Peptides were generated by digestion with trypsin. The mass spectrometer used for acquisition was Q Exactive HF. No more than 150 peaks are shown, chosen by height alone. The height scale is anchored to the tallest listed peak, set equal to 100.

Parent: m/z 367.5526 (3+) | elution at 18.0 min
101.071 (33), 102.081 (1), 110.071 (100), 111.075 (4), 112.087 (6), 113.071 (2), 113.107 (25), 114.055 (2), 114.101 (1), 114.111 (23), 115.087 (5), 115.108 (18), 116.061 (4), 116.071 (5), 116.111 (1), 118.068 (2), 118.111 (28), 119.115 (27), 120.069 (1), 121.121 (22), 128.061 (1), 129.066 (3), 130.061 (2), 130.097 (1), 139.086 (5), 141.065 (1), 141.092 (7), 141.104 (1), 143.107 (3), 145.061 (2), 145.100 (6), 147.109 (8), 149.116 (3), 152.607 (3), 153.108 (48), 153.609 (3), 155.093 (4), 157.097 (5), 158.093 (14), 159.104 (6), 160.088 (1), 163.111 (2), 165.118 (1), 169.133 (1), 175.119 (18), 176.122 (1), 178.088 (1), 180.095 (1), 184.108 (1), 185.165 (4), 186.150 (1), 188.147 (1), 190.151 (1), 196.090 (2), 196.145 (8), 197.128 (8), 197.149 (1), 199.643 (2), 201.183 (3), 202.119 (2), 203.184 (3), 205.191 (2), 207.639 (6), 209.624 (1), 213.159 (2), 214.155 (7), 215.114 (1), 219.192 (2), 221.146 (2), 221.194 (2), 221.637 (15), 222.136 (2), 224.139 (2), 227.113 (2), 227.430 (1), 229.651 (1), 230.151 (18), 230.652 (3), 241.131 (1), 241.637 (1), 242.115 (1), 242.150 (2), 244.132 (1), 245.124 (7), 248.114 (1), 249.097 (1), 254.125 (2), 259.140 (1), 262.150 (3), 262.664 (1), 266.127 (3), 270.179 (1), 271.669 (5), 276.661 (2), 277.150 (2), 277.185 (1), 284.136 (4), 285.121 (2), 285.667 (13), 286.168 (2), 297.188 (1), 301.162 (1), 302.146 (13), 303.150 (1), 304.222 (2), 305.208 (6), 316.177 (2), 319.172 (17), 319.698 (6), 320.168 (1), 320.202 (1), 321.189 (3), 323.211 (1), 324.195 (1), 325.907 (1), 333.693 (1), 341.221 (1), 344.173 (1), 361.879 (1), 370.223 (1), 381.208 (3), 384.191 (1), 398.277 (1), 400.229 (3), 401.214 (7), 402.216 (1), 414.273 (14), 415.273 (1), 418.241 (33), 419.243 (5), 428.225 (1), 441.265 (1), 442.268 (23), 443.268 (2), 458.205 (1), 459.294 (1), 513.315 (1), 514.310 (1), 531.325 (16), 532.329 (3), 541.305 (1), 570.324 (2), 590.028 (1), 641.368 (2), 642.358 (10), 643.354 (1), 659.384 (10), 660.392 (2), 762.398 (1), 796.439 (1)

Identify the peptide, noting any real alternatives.
1. (itraq8)-HQIVGSR [99%]

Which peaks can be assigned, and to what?
m/z 101.071: imm. Q
m/z 110.071: imm. H
m/z 111.075: imm. H isotope
m/z 112.087: imm. R-NH3
m/z 113.107: tag reporter
m/z 114.111: tag reporter
m/z 115.108: tag reporter
m/z 116.111: tag reporter
m/z 118.111: tag reporter
m/z 119.115: tag reporter
m/z 121.121: tag reporter
m/z 145.061: internal GS
m/z 157.097: internal VG
m/z 158.093: y1-NH3
m/z 160.088: y3²⁺
m/z 175.119: y1
m/z 176.122: y1 isotope
m/z 185.165: internal IV-CO
m/z 209.624: y4²⁺
m/z 213.159: internal IV
m/z 214.155: internal QI-CO
m/z 221.637: b1²⁺
m/z 222.136: b1²⁺ isotope
m/z 242.150: internal QI
m/z 245.124: y2-NH3
m/z 262.150: y2
m/z 270.179: internal IVG
m/z 276.661: b2-H2O²⁺
m/z 277.150: b2-NH3²⁺
m/z 285.667: b2²⁺
m/z 286.168: b2²⁺ isotope
m/z 301.162: y3-H2O
m/z 302.146: y3-NH3
m/z 303.150: y3-NH3 isotope
m/z 319.172: y3
m/z 321.189: y6-H2O²⁺
m/z 333.693: b3-NH3²⁺
m/z 361.879: parent-NH3³⁺
m/z 400.229: y4-H2O
m/z 401.214: y4-NH3
m/z 402.216: y4-NH3 isotope
m/z 414.273: a1
m/z 415.273: a1 isotope
m/z 418.241: y4
m/z 419.243: y4 isotope
m/z 442.268: b1
m/z 443.268: b1 isotope
m/z 513.315: y5-H2O
m/z 531.325: y5
m/z 532.329: y5 isotope
m/z 570.324: b2
m/z 641.368: y6-H2O
m/z 642.358: y6-NH3
m/z 659.384: y6
m/z 660.392: y6 isotope